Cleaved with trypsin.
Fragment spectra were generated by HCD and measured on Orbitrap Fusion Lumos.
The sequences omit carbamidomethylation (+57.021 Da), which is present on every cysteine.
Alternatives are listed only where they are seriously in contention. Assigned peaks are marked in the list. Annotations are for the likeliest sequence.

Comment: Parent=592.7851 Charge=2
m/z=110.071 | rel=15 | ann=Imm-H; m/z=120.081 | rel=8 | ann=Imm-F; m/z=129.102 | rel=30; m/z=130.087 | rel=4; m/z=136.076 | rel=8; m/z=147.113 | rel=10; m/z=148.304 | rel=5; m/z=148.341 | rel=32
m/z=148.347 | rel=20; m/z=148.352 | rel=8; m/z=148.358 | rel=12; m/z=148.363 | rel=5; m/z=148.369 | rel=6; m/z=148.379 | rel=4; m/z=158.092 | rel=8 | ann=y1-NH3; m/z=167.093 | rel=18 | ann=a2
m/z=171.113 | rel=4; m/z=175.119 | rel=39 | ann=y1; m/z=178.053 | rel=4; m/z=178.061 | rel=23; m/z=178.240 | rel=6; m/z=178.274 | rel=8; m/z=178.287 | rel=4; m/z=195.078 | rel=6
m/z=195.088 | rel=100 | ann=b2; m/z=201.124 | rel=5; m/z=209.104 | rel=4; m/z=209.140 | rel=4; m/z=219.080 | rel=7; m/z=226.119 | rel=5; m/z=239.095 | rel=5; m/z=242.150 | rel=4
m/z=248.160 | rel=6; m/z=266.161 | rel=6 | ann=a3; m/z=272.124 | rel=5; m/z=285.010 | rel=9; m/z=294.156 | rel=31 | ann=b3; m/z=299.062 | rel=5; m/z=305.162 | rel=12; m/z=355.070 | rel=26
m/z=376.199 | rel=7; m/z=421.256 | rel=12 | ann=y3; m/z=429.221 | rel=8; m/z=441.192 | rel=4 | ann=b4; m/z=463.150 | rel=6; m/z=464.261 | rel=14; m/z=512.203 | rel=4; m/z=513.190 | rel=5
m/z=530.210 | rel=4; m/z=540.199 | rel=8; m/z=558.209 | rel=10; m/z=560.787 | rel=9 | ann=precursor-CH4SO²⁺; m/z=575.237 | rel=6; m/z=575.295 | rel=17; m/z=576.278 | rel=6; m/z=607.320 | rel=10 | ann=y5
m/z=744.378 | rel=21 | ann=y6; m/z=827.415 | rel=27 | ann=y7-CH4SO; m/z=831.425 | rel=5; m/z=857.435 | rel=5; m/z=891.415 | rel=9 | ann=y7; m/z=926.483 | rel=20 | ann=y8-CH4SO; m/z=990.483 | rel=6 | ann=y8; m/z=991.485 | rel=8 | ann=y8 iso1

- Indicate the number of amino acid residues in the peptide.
  Peptide length = 10 residues.

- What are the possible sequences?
  GHVM(ox)HADFVR (very strong, 99%)

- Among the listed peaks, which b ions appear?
  b2, b3 and b4.

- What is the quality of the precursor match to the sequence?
  theoretical_mz=592.7851; error=0.0 ppm.

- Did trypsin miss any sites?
  Zero.